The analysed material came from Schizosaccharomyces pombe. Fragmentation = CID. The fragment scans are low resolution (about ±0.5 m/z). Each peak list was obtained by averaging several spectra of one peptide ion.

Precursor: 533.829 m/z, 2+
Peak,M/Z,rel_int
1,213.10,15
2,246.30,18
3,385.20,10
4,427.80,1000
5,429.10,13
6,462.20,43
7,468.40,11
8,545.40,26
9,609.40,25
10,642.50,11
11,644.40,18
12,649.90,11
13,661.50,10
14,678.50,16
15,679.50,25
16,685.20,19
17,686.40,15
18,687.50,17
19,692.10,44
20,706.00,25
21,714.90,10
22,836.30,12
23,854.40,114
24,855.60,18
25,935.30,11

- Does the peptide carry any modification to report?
  No, there is none to report.

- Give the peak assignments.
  [(545.40, "y5"), (854.40, "y8 +PLV"), (427.80, "y8^2+"), (855.60, "y8 13C")]

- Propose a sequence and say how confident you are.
  LVPLVPSDVK
Est. probability: 98%